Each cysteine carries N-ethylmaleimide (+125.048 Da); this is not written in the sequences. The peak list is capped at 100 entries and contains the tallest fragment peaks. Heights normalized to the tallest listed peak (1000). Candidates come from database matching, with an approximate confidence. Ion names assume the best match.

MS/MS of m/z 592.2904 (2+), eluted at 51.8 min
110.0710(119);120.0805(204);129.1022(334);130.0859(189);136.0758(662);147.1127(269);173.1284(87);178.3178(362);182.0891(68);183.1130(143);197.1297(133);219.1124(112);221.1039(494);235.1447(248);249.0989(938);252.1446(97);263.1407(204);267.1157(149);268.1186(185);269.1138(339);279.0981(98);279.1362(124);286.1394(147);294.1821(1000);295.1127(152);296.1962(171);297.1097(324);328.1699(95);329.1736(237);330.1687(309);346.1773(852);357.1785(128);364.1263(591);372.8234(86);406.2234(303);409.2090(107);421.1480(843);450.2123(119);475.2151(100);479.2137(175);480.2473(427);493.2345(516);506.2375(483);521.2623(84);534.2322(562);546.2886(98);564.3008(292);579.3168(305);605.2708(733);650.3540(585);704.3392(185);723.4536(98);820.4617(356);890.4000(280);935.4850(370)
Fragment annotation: 110.0710 imm H, 120.0805 imm F, 129.1022 y1-18, 130.0859 y1-17, 147.1127 y1, 221.1039 a2, 249.0989 b2, 286.1394 int(DGL), 294.1821 y2, 357.1785 int(DGLA), 364.1263 b3, 409.2090 y3, 421.1480 b4, 480.2473 y4, 506.2375 a5, 534.2322 b5, 579.3168 y5, 605.2708 b6, 650.3540 y6, 704.3392 b7, 820.4617 y8, 890.4000 b9, 935.4850 y9
Candidates, best first:
1. [-17.0265]-QHDGLAVADFK	0.99
Modified residues: cyclisation to pyroglutamate on the N-terminus
Elemental formula: C53H78N14O17
Theoretical neutral mass: 1182.5669 Da
Error: -0.6 ppm
Backbone bonds with an ion: 9 of 10
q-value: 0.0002
Neutral mass: 1182.566 Da
Order taken from the database: Q1-H2

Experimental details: Species listed for the study: Yarrowia lipolytica and Rhodotorula toruloides. Sample details: strain: IFO0880; material: cells; method: label-free data-dependent acquisition, Orbitrap Fusion Lumos. Protein digestion was performed with trypsin. Fragment ions were generated by HCD.